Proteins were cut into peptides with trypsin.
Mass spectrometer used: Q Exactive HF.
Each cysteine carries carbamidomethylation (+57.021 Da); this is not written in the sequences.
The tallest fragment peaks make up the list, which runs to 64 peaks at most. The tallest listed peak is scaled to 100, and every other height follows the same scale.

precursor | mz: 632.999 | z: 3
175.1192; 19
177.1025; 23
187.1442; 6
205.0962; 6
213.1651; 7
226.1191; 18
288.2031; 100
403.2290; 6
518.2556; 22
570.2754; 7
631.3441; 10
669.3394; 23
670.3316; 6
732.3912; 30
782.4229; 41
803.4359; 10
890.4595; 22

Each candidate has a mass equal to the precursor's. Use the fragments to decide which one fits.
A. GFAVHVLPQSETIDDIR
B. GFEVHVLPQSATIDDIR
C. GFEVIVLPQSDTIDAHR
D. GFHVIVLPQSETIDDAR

The answer is B. Matched ions (b and y): 7 for A, 12 for B, 4 for C and 2 for D.

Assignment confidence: high, 99%
Fragment assignments: 288.20 is y2, 782.42 is b7, 732.39 is y6, 177.10 is a2, 669.34 is b6, 518.26 is y4, 890.46 is y8, 175.12 is y1, 226.12 is internal PQ, 803.44 is y7, 631.34 is y5, 570.28 is b5, 205.10 is b2, 403.23 is y3